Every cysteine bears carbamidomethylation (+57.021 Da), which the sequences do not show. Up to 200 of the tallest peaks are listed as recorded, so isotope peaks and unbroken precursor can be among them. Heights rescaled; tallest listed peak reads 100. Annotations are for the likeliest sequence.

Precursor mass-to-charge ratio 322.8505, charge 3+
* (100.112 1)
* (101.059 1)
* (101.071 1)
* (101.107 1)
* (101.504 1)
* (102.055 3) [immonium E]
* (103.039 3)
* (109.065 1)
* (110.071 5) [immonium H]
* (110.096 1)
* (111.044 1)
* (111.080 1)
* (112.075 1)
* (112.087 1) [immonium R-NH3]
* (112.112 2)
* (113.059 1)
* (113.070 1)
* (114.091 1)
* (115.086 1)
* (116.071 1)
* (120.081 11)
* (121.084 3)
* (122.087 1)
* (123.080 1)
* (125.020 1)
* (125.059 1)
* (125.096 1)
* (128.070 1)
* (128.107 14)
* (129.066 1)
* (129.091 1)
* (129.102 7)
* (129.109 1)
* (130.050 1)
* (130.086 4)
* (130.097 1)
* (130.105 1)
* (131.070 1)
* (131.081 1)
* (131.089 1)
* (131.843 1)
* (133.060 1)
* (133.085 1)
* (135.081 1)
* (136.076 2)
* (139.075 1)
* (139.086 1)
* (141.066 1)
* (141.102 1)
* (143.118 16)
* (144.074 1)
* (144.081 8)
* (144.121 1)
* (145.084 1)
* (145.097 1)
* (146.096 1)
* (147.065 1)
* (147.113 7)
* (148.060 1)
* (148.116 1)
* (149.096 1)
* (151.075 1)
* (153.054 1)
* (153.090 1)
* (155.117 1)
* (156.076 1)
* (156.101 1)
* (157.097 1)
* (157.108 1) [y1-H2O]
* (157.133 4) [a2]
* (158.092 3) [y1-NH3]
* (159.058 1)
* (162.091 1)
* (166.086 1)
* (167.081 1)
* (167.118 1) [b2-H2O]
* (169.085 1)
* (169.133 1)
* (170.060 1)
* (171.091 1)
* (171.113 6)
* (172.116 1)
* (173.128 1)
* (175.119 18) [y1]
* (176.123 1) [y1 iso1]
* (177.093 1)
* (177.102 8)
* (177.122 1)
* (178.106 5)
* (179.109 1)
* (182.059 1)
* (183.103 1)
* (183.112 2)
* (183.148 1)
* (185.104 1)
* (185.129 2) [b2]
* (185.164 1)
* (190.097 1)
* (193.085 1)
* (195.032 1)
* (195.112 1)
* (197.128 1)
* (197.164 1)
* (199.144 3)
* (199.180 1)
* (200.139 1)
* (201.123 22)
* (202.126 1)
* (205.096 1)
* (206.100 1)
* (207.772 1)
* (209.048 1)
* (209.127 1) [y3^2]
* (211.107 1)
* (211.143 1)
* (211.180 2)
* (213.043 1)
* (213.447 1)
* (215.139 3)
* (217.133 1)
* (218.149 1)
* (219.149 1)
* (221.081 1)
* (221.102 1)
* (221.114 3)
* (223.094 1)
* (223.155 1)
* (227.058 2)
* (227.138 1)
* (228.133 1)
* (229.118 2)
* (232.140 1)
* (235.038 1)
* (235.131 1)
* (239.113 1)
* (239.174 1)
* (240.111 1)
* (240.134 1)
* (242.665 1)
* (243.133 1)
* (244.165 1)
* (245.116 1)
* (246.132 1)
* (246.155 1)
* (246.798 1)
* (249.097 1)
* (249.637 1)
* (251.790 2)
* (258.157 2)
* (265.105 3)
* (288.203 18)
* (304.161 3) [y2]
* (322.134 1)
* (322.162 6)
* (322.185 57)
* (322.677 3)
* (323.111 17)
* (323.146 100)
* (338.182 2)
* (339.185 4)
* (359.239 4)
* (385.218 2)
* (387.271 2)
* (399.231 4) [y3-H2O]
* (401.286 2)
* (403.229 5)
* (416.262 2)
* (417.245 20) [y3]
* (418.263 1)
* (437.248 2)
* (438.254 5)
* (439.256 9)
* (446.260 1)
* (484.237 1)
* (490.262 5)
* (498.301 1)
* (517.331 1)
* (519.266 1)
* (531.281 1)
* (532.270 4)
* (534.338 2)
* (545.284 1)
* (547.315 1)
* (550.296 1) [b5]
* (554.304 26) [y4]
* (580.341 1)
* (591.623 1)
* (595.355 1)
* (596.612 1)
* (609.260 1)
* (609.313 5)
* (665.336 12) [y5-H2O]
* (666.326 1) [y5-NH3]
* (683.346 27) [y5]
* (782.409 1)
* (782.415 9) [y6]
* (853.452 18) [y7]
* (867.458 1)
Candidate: IAVEHLER
Conf.: 0.99
PTMs: none; Formula: C42H71N13O13; Error: +0.2 ppm; Bond coverage: 7 of 7; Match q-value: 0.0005; Measured neutral mass: 965.530 Da; Residues the ladder does not order: none

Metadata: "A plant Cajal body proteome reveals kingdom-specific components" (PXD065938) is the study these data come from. The biological source of the sample is Nicotiana benthamiana. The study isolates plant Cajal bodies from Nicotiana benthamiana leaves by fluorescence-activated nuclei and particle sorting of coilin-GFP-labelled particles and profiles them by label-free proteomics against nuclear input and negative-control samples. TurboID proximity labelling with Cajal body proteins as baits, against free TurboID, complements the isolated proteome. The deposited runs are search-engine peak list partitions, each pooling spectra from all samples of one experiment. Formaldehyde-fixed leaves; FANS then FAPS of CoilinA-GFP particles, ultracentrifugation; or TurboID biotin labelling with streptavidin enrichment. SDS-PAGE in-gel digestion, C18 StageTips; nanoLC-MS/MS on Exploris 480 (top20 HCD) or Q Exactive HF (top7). The sample: material: leaf nuclear fractions and isolated Cajal bodies; extract: fluorescence-activated sorted nuclei and particles, crosslink reversed; method: label-free, Orbitrap Exploris 480, top20 HCD; pooled peak list. Proteins were digested with trypsin. The software merged each recognised isotope cluster into one peak at charge 1.